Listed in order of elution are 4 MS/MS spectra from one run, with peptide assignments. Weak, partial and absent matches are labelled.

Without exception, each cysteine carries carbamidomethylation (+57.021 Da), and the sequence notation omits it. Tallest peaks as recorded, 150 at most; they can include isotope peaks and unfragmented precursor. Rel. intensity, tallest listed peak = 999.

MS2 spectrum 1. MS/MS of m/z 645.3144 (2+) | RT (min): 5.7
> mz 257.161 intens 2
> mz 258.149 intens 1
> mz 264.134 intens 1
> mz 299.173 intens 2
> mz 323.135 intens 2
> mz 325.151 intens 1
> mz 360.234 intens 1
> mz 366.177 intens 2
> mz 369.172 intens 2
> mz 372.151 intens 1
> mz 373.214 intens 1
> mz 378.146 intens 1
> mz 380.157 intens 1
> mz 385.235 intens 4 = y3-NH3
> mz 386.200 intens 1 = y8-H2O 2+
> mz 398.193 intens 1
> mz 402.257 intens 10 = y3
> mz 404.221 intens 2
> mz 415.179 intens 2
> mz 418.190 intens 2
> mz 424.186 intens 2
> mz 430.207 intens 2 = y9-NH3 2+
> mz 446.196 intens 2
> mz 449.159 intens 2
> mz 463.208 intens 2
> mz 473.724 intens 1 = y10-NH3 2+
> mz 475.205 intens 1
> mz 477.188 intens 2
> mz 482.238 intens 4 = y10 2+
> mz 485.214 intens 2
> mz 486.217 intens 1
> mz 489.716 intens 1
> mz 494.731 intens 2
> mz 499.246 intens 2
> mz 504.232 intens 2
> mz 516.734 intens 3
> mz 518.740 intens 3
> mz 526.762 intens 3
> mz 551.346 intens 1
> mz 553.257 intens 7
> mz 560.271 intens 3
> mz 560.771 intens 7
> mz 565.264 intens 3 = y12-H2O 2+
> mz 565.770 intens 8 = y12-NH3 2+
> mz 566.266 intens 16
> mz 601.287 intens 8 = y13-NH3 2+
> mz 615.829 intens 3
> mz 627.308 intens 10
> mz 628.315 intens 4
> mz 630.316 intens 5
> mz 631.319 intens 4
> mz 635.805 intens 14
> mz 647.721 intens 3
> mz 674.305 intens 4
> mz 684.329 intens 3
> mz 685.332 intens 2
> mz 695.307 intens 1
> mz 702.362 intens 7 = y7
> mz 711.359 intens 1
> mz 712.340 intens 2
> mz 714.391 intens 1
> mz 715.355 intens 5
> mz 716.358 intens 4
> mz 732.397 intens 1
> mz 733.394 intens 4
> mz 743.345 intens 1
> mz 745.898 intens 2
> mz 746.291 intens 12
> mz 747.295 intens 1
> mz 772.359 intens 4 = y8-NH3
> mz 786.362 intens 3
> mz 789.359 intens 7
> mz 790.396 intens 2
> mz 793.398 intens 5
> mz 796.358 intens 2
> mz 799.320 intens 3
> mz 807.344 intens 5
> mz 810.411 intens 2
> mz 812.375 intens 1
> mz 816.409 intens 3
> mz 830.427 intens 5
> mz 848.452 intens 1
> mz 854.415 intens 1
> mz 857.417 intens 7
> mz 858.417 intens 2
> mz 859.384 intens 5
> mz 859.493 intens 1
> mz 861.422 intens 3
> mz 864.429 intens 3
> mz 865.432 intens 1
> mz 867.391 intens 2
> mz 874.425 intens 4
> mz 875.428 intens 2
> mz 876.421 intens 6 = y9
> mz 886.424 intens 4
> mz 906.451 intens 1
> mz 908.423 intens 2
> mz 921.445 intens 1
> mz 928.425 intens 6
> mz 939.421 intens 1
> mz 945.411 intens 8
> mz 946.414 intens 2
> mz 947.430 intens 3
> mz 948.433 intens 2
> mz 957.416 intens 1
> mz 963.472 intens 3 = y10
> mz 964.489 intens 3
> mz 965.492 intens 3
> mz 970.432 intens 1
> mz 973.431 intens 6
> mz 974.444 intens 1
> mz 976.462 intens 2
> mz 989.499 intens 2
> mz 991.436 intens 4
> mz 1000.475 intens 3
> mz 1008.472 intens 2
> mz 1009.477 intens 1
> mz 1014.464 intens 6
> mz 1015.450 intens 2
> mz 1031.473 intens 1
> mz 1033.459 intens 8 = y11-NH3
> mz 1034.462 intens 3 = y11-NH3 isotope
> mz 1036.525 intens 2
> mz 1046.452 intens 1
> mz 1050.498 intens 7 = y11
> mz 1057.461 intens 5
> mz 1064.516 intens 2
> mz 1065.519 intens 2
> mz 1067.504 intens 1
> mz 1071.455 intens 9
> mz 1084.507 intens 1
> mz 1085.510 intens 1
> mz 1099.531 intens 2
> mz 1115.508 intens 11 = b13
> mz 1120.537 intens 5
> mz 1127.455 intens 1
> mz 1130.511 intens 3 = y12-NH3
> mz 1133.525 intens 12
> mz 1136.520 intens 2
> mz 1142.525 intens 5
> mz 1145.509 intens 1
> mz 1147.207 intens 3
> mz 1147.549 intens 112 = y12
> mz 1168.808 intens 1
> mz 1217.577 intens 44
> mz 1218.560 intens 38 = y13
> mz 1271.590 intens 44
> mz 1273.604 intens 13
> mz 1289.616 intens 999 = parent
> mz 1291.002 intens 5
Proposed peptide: AAPSSSSGAGDARR
Reliability: 0.60
Could also be: anything else (confidence 0.40)

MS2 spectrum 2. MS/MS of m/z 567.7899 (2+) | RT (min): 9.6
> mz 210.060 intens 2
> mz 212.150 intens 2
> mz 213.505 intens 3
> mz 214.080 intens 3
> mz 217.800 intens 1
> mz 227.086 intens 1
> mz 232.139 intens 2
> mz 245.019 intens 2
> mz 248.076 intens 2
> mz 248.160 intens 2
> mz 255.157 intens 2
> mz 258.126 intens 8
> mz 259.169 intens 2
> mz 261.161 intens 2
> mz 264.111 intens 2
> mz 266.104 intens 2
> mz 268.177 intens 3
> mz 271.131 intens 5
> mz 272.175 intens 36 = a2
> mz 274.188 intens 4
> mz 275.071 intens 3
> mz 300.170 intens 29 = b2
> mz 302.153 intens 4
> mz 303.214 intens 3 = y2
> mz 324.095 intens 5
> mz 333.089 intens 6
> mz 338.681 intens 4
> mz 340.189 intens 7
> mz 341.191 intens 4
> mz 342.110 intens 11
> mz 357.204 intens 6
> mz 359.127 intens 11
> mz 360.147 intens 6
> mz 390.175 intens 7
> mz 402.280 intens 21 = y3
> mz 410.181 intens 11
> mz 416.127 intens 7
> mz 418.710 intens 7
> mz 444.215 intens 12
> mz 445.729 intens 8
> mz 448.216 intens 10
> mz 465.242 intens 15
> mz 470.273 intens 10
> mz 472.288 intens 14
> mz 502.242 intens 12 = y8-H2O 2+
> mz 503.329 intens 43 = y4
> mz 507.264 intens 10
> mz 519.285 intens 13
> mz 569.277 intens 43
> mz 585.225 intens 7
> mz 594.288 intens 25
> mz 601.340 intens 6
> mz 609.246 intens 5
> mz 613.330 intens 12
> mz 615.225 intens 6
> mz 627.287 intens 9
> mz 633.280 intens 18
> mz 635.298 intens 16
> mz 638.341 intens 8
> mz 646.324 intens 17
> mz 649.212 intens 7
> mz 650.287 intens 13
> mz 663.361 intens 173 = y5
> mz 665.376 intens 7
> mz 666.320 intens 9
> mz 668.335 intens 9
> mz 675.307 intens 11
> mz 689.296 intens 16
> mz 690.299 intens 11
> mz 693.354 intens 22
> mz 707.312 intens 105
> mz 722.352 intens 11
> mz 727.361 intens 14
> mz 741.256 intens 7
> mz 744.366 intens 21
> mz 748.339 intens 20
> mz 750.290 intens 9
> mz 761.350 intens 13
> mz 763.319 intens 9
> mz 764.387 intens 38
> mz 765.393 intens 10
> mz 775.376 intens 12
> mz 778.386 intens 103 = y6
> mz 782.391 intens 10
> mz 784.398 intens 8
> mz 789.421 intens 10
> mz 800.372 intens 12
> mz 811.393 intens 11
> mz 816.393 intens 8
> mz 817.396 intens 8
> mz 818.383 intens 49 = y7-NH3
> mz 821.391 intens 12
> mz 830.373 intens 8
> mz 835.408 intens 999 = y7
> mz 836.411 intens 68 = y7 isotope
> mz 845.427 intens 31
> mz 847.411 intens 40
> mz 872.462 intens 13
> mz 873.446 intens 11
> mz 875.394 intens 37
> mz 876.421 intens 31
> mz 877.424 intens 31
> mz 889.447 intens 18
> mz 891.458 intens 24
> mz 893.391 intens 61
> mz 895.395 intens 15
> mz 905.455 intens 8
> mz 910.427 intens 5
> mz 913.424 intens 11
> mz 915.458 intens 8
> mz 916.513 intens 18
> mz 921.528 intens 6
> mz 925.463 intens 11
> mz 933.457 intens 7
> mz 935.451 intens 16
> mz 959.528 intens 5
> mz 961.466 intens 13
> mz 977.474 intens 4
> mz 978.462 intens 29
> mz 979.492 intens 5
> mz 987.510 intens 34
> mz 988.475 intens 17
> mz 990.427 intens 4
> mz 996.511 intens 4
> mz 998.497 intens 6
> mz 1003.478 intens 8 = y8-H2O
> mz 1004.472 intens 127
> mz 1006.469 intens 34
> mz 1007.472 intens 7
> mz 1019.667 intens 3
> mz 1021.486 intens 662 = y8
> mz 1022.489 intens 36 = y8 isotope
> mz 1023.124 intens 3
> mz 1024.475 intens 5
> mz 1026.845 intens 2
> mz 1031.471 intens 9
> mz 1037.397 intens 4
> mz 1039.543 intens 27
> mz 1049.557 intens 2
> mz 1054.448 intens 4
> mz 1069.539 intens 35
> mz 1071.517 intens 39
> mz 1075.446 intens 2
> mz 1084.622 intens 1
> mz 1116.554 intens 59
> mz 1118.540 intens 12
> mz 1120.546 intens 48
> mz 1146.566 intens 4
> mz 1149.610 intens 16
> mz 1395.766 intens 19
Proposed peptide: IWGDCTVRK
Reliability: 0.99
Precursor mass error: +0.1 ppm | Bond coverage: 7 of 8

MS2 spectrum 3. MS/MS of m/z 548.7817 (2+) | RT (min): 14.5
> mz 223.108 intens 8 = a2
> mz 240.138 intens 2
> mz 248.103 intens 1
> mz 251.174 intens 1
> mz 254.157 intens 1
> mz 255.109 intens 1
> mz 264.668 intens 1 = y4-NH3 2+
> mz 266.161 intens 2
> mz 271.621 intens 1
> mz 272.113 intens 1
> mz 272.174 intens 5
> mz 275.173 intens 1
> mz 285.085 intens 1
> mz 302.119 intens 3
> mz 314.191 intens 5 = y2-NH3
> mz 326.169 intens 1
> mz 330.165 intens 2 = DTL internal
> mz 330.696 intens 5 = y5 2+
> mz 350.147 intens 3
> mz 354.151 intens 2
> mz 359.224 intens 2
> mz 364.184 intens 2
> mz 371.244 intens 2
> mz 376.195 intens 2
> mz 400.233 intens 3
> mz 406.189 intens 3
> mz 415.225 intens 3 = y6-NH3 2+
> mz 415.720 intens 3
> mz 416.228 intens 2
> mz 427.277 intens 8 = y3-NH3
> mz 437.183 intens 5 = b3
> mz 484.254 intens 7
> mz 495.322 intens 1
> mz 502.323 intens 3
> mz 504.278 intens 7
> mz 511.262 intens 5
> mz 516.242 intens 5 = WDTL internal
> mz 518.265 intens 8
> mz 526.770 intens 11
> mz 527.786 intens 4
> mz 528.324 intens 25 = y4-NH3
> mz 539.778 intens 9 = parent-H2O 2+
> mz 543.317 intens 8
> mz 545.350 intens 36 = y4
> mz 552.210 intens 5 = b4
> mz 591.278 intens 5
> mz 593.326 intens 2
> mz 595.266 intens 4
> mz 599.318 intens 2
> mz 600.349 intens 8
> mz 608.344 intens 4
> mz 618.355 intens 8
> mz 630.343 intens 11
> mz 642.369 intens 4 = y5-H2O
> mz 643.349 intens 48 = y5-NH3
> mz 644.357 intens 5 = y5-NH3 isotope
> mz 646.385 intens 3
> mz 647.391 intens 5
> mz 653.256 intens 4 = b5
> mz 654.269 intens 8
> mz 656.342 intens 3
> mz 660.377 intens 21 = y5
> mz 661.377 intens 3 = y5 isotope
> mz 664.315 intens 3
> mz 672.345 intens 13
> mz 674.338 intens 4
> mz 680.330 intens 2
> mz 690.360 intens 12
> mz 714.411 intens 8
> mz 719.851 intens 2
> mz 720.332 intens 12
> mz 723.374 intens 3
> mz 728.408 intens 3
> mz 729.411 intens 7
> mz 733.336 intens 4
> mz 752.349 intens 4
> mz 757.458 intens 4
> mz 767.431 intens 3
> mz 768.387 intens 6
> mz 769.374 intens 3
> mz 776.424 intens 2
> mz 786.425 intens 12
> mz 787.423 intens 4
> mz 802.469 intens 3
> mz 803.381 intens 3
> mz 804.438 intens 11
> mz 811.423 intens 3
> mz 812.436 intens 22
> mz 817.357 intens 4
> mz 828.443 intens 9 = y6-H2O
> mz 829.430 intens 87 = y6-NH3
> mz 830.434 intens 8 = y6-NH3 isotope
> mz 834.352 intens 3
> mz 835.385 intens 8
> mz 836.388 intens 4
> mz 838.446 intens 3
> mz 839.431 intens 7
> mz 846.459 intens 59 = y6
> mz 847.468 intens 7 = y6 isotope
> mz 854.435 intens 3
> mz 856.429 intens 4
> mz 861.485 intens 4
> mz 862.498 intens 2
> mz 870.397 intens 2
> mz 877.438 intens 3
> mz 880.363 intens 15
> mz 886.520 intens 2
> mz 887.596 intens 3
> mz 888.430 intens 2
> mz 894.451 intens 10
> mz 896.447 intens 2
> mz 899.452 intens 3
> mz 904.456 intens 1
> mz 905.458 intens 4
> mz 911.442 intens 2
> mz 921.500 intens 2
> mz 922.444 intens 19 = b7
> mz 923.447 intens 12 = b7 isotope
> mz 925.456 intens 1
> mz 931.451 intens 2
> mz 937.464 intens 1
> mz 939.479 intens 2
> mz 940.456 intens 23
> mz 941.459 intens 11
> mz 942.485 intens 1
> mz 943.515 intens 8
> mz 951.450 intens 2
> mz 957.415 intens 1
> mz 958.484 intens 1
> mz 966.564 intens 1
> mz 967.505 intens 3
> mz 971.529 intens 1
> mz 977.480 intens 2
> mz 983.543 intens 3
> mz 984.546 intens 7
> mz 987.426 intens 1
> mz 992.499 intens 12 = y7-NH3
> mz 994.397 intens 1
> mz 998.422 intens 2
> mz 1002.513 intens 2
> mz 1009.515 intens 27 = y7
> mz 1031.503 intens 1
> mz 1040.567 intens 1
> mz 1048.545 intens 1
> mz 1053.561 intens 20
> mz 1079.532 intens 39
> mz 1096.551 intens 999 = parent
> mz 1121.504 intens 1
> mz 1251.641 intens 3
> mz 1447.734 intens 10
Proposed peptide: SYWDTLRR
Reliability: 0.99
Precursor mass error: +2.5 ppm | Bond coverage: 6 of 7

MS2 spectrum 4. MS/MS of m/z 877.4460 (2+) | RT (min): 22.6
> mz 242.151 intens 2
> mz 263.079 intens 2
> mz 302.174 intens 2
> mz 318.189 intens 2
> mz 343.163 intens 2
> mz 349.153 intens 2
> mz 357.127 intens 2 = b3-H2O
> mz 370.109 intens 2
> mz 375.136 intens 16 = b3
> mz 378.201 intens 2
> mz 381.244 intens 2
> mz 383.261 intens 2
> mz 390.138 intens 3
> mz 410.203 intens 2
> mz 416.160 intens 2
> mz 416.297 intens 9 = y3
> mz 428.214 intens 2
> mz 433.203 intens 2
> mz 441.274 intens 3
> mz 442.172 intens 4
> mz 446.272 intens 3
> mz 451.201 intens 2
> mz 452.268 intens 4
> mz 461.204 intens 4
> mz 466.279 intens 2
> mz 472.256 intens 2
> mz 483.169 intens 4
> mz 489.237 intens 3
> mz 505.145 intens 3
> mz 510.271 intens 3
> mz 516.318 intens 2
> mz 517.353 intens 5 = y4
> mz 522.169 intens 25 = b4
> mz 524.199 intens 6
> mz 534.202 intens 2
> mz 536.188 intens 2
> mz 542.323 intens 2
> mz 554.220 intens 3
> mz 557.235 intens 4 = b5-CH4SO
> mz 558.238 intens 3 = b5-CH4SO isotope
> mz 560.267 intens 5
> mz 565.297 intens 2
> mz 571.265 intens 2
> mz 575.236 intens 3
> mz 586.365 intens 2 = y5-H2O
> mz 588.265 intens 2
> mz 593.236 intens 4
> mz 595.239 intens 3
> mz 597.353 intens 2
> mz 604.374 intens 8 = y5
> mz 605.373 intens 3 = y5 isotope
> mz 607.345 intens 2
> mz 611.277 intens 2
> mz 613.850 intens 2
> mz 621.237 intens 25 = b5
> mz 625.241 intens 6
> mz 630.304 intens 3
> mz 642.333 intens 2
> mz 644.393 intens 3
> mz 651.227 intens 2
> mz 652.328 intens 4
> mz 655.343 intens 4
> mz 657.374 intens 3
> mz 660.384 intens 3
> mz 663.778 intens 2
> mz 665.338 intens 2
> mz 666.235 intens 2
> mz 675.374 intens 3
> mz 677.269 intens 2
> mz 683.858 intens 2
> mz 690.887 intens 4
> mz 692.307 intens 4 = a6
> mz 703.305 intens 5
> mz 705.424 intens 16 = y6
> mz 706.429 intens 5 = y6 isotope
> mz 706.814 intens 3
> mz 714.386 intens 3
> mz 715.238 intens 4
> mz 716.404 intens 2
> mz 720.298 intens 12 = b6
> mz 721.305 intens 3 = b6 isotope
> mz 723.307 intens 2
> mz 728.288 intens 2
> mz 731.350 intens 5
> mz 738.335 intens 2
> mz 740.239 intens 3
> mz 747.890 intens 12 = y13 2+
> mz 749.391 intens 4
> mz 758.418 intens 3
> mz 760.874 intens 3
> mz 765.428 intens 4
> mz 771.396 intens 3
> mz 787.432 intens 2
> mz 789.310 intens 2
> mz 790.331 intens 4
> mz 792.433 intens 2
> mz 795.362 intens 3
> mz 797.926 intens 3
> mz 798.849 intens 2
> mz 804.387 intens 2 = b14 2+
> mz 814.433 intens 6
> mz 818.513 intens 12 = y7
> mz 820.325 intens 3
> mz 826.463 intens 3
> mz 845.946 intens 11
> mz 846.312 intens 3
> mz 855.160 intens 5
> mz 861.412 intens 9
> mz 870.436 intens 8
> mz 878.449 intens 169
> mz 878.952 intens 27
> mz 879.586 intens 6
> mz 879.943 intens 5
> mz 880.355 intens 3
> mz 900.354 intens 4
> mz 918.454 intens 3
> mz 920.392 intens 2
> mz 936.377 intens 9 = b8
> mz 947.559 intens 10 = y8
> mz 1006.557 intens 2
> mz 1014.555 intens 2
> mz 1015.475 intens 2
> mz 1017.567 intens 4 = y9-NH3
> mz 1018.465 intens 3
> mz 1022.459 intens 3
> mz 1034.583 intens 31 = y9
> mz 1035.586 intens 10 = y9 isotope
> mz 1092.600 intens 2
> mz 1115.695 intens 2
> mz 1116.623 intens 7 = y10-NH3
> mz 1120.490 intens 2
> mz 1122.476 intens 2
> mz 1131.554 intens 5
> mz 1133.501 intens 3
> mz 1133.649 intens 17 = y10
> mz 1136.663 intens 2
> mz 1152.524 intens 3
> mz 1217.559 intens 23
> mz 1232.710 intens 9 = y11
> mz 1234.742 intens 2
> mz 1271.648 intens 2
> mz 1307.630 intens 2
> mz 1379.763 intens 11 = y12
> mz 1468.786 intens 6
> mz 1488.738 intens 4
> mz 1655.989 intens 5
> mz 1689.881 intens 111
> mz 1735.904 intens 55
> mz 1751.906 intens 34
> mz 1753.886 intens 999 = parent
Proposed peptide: CVDM(+15.99)VVSELTSTIRK
Reliability: 0.90
Precursor mass error: +1.4 ppm | Bond coverage: 12 of 14

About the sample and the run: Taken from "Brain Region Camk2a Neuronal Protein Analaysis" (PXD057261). The sample comes from Mus musculus. Camk2a+ excitatory neurons in mice were labelled in vivo with a cell-type-specific BONCAT tool (mutant PheRS expressed under Camk2a-Cre), brain regions were dissected, and labelled nascent proteins were enriched and analysed by LC-MS. These runs compare cortex from a BONCAT transgenic mouse with a wild-type background control to identify labelled neuronal proteins. Brain tissue sonicated in urea/SDS lysis buffer, lipid and nucleic acid removal, pre-clearing, enrichment of azide-labelled proteins on DBCO agarose beads, digestion, desalting; nanoElute C18 25 cm, 32 min gradient, timsTOF Pro DDA-PASEF. Experimental condition: extract: BONCAT-labelled protein enrichment (DBCO beads). The enzyme used for digestion was trypsin. MS used: timsTOF Pro.